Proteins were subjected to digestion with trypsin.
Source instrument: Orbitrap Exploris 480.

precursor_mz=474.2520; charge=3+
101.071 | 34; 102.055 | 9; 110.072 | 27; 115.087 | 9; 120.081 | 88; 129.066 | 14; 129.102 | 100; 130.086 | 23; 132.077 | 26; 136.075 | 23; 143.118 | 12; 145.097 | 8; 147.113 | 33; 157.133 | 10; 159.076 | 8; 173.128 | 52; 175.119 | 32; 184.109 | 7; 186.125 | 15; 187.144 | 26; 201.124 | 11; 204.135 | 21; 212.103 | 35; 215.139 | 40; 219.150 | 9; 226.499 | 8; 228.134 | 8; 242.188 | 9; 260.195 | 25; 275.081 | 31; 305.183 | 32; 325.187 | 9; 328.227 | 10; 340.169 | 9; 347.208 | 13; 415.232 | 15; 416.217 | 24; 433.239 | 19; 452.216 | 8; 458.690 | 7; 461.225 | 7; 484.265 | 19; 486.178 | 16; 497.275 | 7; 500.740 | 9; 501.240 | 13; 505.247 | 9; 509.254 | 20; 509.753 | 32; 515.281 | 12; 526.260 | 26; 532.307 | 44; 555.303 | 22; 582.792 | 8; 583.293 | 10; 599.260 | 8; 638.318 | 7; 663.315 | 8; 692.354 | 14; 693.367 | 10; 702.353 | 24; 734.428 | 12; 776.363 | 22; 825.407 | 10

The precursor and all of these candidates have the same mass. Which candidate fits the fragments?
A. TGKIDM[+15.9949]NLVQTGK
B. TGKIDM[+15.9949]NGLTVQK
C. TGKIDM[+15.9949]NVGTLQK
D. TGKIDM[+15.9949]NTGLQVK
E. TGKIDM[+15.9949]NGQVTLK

A, i.e. TGKIDM[+15.9949]NLVQTGK. In terms of matched b and y ions, the counts are 8 for A, 4 for B, 4 for C, 4 for D and 5 for E.

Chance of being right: 0.99
Matched peaks: [(101.071, "imm. Q"), (129.102, "y1-H2O"), (130.086, "y1-NH3"), (147.113, "y1"), (159.076, "b2"), (186.125, "y2-H2O"), (204.135, "y2"), (305.183, "y3"), (415.232, "y4-H2O"), (416.217, "y4-NH3"), (433.239, "y4"), (497.275, "b5-H2O"), (515.281, "b5"), (532.307, "y5"), (776.363, "b7")]